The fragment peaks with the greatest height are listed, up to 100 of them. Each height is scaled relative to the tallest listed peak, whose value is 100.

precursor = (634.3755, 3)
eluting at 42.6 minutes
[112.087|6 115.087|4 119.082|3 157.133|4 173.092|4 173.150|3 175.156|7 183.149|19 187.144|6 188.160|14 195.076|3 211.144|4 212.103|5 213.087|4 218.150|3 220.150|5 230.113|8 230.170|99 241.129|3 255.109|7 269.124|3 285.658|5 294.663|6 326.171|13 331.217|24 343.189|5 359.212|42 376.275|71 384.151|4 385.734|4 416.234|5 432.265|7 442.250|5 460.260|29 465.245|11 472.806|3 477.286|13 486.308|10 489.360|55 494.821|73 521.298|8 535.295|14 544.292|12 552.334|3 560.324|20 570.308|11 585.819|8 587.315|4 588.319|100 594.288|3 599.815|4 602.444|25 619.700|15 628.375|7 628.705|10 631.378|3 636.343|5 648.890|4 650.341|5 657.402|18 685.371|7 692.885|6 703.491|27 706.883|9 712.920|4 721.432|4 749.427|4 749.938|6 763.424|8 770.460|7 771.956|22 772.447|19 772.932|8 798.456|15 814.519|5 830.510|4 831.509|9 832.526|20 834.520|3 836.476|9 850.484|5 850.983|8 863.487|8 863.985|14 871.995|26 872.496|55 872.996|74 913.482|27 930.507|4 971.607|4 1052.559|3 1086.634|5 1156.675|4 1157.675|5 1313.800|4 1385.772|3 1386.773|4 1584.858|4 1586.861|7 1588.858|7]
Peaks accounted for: {"y1+ +K(tmt)": 376.275, "y2+ +L": 489.360, "y3+ +L": 602.444, "y4+ +T": 703.491, "y5+ +E": 832.526, "y6++ +R": 494.821, "y7++ +D": 552.334, "y9+ +PI": 1313.800, "y9++": 657.402, "y10++ +Q": 721.432, "y11++ +T": 771.956, "b1+ +(tmt)-E": 359.212, "b2+ +T": 460.260, "b3+ +Q": 588.319, "b4+ +P": 685.371, "b5+ +I": 798.456, "b6+ +D": 913.482, "b7++ +R": 535.295, "b8++ +E": 599.815, "b9++ +T": 650.341, "b10++ +L": 706.883, "b11++ +L": 763.424, "y5-H2O+": 814.519, "y6-NH3+": 971.607, "y6-NH3++": 486.308, "y7-NH3+": 1086.634, "y9-NH3++": 648.890, "y10-NH3++": 712.920, "b2-H2O+": 442.250, "b3-H2O+": 570.308, "b7-NH3+": 1052.559, "a1+": 331.217, "a2+": 432.265, "a3+": 560.324, "a5+": 770.460, "p-H2O+++": 628.375, "p-NH3+++": 628.705, "internal PI-CO": 183.149, "internal PI": 211.144, "internal TQ-H2O": 212.103, "internal TQ": 230.113, "internal PID": 326.171, "immonium R-NH3": 112.087, "tag ion": 230.170}
Top candidate: (tmt)-ETQPIDRETLLK(tmt)
How sure: 99%
Modifications: a TMT 6/10/11-plex tag on the N-terminus and a TMT 6/10/11-plex tag on K12; Molecular formula: C78[13C]8H147N19[15N]2O26; Monoisotopic mass: 1900.1035 Da; Explained intensity: 64%; Bond coverage: 11 of 11; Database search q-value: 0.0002; Observed mass: 1900.105 Da

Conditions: Proteins were proteolysed with trypsin.